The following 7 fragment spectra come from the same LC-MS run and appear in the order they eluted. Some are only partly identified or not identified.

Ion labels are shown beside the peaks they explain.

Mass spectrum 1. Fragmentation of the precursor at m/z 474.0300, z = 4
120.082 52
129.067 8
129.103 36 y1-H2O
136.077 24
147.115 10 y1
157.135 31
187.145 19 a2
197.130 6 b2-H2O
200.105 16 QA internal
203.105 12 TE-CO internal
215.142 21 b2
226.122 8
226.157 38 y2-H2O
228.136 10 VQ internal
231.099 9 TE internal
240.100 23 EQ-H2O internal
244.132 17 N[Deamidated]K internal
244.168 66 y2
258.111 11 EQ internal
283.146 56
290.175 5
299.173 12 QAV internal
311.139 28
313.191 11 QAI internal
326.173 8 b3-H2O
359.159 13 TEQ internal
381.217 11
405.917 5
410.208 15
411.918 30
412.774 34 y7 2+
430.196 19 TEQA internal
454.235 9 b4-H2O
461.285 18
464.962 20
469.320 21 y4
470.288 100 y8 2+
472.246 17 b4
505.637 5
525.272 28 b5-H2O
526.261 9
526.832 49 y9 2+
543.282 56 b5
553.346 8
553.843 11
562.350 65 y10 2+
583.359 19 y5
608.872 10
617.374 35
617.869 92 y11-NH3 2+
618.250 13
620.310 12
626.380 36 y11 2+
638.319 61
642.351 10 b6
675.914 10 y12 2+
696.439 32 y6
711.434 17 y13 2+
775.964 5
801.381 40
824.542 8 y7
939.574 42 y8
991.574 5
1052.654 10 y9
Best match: LTEQAVQAIN[Deamidated]KLNPKPK (99%)
Formula: C84H145N23O26 | Error: +9.4 ppm

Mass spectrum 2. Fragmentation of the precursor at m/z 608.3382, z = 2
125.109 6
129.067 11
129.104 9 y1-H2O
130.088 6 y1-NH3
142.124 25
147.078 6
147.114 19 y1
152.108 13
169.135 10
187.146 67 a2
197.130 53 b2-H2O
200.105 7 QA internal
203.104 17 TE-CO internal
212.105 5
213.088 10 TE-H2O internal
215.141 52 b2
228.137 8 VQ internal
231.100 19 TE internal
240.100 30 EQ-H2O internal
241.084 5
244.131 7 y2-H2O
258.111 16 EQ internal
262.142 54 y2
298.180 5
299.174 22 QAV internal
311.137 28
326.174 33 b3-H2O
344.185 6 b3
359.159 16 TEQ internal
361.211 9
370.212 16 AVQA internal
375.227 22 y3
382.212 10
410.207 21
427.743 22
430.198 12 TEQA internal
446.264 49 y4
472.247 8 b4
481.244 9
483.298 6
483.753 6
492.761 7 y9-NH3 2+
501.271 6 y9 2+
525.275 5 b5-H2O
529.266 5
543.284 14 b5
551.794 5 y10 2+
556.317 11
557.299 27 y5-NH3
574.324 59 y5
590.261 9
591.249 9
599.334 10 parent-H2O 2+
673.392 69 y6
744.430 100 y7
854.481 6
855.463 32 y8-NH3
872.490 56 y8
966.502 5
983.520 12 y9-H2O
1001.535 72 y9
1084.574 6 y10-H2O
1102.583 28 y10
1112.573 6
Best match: LTEQAVQAIN[Deamidated]K (99%)
Formula: C52H90N14O19 | Error: +9.2 ppm

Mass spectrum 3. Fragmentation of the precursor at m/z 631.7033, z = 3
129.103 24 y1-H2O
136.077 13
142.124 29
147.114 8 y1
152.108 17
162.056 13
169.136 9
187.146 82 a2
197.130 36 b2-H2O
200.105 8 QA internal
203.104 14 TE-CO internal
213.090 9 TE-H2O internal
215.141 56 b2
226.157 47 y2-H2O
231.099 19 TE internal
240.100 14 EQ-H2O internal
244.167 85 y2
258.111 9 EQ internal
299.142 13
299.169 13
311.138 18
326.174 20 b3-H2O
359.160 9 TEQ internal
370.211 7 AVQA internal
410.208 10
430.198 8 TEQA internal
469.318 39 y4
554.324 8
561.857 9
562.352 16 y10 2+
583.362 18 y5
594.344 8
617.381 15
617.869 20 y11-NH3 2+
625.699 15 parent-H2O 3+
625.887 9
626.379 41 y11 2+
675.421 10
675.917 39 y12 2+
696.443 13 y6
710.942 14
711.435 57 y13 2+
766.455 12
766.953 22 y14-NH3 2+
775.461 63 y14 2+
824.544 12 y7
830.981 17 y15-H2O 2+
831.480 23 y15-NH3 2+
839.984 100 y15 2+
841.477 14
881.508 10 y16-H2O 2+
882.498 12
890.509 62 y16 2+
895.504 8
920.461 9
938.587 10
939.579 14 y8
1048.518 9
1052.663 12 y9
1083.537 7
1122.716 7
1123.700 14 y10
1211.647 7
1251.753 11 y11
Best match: LTEQAVQAIN[Deamidated]KLNPKPK (95%)
Formula: C84H145N23O26 | Error: +7.9 ppm

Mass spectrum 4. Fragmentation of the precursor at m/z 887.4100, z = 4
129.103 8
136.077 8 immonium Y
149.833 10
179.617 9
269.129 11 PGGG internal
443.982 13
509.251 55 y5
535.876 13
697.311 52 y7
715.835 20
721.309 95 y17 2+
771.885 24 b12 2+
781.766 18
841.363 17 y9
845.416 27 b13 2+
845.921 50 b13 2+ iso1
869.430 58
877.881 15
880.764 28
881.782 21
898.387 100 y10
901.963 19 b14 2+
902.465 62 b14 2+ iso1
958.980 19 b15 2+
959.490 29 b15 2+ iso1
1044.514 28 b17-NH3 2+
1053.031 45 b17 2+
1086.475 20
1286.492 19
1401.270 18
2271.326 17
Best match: DKNNMQHRYIELFLNSTPGGGSGMGGSGMGGYGR via the M+1 peak (40%) or DKNNMQHRYIELFLN[Deamidated]STPGGGSGMGGSGMGGYGR (35%) or something else (25%)

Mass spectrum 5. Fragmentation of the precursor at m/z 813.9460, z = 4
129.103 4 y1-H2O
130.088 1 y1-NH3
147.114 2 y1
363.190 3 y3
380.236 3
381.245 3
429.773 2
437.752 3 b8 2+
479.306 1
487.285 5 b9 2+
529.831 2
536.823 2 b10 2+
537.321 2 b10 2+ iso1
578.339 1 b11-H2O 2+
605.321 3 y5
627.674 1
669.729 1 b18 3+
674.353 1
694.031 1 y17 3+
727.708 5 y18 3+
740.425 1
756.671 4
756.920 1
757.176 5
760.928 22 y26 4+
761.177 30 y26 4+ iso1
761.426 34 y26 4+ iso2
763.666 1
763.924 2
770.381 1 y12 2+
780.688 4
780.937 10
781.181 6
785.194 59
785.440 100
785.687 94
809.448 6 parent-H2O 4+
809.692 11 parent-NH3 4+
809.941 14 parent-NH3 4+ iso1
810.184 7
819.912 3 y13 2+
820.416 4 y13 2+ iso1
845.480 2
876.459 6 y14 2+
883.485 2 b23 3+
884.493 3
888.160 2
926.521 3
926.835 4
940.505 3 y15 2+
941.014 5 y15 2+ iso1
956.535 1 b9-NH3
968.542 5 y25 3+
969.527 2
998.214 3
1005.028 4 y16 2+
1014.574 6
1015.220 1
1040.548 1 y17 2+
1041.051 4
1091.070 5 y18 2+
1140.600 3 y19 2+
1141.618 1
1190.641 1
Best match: DPHGLRVVVVTAEKIVHRYYSLDELSEK (90%)
Formula: C146H234N40O44 | Error: +7.6 ppm

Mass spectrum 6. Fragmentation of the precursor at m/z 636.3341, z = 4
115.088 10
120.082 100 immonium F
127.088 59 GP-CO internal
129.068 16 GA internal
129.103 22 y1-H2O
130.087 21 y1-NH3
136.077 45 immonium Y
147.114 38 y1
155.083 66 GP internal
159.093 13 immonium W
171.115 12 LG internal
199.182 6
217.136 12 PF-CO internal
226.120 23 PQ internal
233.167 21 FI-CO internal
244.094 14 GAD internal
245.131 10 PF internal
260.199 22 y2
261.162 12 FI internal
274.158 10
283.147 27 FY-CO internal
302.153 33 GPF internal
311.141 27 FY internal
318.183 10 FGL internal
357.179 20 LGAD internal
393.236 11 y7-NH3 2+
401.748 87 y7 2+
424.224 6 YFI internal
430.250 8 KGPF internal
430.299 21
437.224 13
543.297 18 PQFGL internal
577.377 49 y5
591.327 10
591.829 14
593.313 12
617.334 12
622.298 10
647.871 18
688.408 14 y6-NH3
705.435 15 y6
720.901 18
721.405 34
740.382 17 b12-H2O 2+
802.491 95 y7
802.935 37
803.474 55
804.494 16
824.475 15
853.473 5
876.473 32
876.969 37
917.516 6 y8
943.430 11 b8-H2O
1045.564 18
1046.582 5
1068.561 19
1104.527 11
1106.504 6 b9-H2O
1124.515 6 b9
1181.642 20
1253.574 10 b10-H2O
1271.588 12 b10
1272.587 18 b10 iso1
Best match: ESEWKGPFYFILGADPQFGLIK (90%)
Formula: C124H176N26O32 | Error: +5.1 ppm

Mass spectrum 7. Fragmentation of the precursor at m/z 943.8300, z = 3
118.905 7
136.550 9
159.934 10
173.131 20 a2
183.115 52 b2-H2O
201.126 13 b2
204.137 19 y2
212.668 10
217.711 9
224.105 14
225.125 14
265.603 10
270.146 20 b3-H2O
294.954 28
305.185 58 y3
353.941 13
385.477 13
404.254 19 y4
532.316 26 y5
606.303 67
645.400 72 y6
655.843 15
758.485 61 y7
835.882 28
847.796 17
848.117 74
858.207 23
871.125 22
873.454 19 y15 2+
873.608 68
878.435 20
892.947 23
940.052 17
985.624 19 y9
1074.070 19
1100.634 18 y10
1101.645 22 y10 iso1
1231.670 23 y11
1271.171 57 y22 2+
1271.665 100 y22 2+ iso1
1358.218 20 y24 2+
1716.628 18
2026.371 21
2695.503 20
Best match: ISSPGLQLWTHYDVMDNLLIQVTGK via the M+1 peak (45%) or ISSPGLQ[Deamidated]LWTHYDVMDNLLIQVTGK (40%)

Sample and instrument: The biological source of the sample is Homo sapiens. The protease used was trypsin. The experiment used HCD for fragmentation.